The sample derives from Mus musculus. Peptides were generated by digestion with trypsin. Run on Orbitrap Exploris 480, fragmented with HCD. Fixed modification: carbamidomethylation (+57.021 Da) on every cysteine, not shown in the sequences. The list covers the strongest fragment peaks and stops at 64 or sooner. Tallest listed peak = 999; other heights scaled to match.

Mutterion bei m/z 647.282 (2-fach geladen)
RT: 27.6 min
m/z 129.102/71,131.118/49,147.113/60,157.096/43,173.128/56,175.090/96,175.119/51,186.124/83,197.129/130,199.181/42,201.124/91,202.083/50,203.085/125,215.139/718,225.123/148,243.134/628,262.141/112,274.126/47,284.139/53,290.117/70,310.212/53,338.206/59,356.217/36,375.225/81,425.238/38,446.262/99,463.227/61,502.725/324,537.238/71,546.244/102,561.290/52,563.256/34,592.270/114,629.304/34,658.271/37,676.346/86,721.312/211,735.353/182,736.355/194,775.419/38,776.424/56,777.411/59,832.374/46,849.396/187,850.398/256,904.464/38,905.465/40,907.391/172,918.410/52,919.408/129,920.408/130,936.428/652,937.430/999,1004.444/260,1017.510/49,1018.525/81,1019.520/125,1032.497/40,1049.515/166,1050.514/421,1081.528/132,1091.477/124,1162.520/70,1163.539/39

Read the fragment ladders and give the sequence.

The neutral mass is 1292.549 Da for the 2+ precursor at m/z 647.282.

y ladder, read from the C-terminal end, beginning with water plus a proton (19.018):
y1 175.119: +156.101 = R
y ion 463.227: +288.108 = a gap that may be C(+57.02) + K, or C(+57.02) + Q (this step gives no order)
y ion 592.270: +129.043 = E
y ion 721.312: +129.042 = E
y ion 907.391: +186.079 = W
y ion 1004.444: +97.053 = P
y ion 1091.477: +87.033 = S
y ion 1162.520: +71.043 = A
Interval from the last y ion to the full peptide (MH+): 131.04 = M

b ladder, read from the N-terminal end, beginning with a proton (1.007):
b2 203.085: +202.078 = a gap that may be A + M, or D + S, or T + T (this step gives no order)
b3 290.117: +87.032 = S

What the steps support is MASPWEE<288.108>R; they leave the rest open.

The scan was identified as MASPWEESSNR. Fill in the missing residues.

288.108 Da is SSN, whose residues add up to 288.107.
Total: 1292.546 Da calculated, 1292.549 Da from the precursor.

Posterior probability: 0.99
Identified fragments: {"502.725": "y8^2", "1004.444": "y8", "721.312": "y6", "907.391": "y7", "203.085": "b2", "1091.477": "y9", "592.270": "y5", "546.244": "y9^2", "175.090": "a2", "537.238": "y9-H2O^2", "290.117": "b3", "1162.520": "y10", "463.227": "y4", "175.119": "y1"}